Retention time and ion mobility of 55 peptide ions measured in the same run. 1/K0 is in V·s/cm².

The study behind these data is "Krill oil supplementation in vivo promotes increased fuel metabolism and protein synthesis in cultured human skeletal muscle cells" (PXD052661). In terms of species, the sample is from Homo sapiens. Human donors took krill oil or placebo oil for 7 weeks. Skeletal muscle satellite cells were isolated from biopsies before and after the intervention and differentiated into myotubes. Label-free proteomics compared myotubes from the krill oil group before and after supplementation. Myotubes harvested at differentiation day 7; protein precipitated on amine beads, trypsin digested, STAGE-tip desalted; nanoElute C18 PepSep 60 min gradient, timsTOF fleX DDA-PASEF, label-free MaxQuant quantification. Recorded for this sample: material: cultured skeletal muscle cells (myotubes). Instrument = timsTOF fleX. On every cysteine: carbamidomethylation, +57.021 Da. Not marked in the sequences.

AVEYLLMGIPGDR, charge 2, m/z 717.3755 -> 1/K0 0.912, RT 40.6 min
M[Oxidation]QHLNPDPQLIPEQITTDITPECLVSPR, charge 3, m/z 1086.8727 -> 1/K0 1.004, RT 47.0 min
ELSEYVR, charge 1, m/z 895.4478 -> 1/K0 1.254, RT 14.7 min
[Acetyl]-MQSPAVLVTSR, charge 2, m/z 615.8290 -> 1/K0 0.901, RT 35.2 min
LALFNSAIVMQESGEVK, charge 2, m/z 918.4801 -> 1/K0 1.026, RT 41.8 min
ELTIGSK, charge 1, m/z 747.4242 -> 1/K0 1.138, RT 11.5 min
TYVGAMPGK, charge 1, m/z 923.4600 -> 1/K0 1.264, RT 13.1 min
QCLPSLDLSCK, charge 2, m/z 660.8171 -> 1/K0 0.861, RT 27.8 min
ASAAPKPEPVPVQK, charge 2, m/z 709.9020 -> 1/K0 0.910, RT 10.8 min
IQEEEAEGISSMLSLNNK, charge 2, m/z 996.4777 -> 1/K0 1.057, RT 36.2 min
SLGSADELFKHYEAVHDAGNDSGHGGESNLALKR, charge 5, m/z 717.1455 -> 1/K0 0.879, RT 25.6 min
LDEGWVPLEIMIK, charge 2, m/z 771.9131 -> 1/K0 0.948, RT 54.4 min
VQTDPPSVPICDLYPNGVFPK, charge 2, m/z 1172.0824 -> 1/K0 1.150, RT 45.3 min
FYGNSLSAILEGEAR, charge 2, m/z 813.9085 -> 1/K0 0.969, RT 40.3 min
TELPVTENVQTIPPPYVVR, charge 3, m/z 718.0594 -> 1/K0 0.934, RT 38.6 min
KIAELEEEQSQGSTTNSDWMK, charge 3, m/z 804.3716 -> 1/K0 0.859, RT 22.1 min
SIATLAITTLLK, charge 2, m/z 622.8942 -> 1/K0 0.888, RT 50.6 min
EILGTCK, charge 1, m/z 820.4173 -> 1/K0 1.197, RT 10.7 min
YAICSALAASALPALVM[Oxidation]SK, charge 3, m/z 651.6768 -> 1/K0 0.902, RT 46.9 min
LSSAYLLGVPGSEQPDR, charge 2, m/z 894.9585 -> 1/K0 1.019, RT 32.3 min
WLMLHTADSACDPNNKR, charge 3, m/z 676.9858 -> 1/K0 0.882, RT 19.8 min
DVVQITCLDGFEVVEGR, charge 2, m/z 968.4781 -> 1/K0 1.031, RT 47.0 min
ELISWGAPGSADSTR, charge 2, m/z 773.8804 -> 1/K0 0.933, RT 28.8 min
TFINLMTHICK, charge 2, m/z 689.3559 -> 1/K0 0.927, RT 30.7 min
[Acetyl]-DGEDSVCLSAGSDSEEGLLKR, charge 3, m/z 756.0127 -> 1/K0 0.893, RT 40.0 min
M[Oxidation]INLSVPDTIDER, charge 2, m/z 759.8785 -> 1/K0 0.936, RT 31.3 min
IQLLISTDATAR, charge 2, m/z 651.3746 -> 1/K0 0.887, RT 28.2 min
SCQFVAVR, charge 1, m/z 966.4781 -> 1/K0 1.264, RT 15.3 min
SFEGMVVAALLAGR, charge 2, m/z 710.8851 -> 1/K0 0.901, RT 55.6 min
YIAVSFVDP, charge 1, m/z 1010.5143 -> 1/K0 1.272, RT 41.2 min
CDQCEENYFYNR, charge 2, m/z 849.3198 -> 1/K0 0.954, RT 18.8 min
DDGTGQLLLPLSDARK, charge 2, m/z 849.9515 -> 1/K0 1.004, RT 32.4 min
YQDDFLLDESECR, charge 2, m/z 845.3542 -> 1/K0 0.975, RT 30.1 min
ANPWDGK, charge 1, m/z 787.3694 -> 1/K0 1.163, RT 11.0 min
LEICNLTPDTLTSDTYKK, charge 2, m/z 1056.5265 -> 1/K0 1.126, RT 31.6 min
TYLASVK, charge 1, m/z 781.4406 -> 1/K0 1.167, RT 12.6 min
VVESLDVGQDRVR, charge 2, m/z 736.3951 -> 1/K0 0.947, RT 17.2 min
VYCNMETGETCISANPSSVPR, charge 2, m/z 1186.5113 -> 1/K0 1.140, RT 24.3 min
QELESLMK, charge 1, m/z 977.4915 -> 1/K0 1.271, RT 23.5 min
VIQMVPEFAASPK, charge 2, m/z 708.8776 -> 1/K0 0.947, RT 32.5 min
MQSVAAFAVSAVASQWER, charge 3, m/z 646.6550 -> 1/K0 0.901, RT 49.6 min
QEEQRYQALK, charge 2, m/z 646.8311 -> 1/K0 0.898, RT 13.7 min
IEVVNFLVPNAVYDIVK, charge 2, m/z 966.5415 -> 1/K0 1.061, RT 57.7 min
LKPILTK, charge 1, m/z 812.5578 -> 1/K0 1.192, RT 11.4 min
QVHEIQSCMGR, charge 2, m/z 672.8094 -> 1/K0 0.870, RT 9.0 min
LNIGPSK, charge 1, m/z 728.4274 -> 1/K0 1.123, RT 11.8 min
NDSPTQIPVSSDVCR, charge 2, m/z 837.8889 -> 1/K0 0.952, RT 21.0 min
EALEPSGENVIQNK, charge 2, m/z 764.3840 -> 1/K0 0.931, RT 18.9 min
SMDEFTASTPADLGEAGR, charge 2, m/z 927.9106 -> 1/K0 0.995, RT 29.1 min
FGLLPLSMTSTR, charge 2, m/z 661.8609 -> 1/K0 0.885, RT 43.2 min
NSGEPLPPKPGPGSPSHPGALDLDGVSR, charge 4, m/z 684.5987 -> 1/K0 0.865, RT 23.8 min
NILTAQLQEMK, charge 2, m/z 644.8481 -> 1/K0 0.885, RT 30.6 min
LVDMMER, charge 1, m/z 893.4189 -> 1/K0 1.255, RT 17.8 min
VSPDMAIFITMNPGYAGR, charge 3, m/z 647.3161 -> 1/K0 0.865, RT 47.5 min
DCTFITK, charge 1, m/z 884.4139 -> 1/K0 1.234, RT 15.2 min